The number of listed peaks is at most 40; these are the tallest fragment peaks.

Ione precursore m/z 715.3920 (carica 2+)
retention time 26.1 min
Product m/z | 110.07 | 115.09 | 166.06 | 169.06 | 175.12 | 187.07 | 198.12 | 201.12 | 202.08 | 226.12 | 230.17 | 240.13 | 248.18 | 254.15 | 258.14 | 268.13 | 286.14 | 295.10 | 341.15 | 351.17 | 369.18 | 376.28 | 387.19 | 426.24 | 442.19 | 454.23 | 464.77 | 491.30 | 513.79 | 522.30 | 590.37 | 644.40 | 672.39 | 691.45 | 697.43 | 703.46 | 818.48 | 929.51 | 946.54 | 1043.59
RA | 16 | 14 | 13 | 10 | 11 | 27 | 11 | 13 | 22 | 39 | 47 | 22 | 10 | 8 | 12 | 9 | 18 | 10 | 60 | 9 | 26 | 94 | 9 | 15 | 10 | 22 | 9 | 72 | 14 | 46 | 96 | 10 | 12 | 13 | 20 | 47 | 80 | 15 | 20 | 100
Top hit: EGVTPQDIVDK(tmt)
Estimated probability: 99%
Molecular formula: C59[13C]4H105N14[15N]O22
Theoretical neutral mass: 1428.7663 Da
Precursor error: +2.2 ppm
Backbone bonds with an ion: 9 of 10
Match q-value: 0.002
Measured neutral mass: 1428.769 Da
Stretches of unproven order: E1-G2
Fragment ions: b2-H2O = 169.06, b2 = 187.07, internal PQ-CO = 198.12, internal VT = 201.12, internal PQ = 226.12, intact tag = 230.17, a3 = 258.14, b3-H2O = 268.13, b3 = 286.14, internal PQD = 341.15, b4-H2O = 369.18, y1 = 376.28, b4 = 387.19, internal VTPQ = 426.24, internal TPQD = 442.19, internal PQDI = 454.23, y6-H2O^2 = 464.77, y2 = 491.30, y7-NH3^2 = 513.79, y7^2 = 522.30, y3 = 590.37, y4 = 703.46, y5 = 818.48, y6-NH3 = 929.51, y6 = 946.54, y7 = 1043.59

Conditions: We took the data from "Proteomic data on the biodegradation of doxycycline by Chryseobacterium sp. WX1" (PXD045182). The material is from Chryseobacterium sp. P567. The digestion used trypsin. MS instrument: Orbitrap Exploris 480 | fragmentation: HCD.